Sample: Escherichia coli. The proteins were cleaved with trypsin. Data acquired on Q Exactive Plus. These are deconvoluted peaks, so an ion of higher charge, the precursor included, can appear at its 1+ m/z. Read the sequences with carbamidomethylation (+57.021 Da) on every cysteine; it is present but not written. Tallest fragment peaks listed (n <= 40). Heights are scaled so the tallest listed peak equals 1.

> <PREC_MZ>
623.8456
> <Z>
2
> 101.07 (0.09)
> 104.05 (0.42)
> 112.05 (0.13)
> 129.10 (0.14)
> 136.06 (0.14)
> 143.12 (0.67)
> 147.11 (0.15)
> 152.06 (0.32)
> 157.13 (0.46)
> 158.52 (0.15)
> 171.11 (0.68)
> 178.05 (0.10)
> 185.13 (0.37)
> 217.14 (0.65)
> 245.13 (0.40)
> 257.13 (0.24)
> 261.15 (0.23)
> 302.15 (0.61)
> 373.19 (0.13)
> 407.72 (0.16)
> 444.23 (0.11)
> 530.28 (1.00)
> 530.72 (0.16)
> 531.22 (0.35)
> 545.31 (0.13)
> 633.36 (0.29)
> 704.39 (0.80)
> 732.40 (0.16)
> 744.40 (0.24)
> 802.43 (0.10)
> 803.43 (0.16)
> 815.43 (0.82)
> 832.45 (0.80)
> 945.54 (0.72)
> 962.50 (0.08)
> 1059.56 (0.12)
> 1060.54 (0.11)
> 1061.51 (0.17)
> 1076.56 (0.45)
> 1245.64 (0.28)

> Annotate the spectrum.
147.11 is y1 +K, 261.15 is y2 +N, 633.36 is y6, 704.39 is y7 +A, 832.45 is y8 +Q, 945.54 is y9 +L, 171.11 is b2 +AV, 302.15 is b3 +M, 129.10 is y1-H2O, 815.43 is y8-NH3, 407.72 is y8-H2O++, 1059.56 is y10-NH3, 530.28 is y10-NH3++, 143.12 is a2, 157.13 is int AL-CO, 185.13 is int AL, 217.14 is int ML-CO, 245.13 is int ML, 373.19 is int MLQ, 444.23 is int MLQA, 101.07 is imm(Q), 104.05 is imm(M)

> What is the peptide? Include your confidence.
1. AVMLQASTALNK, probability 0.99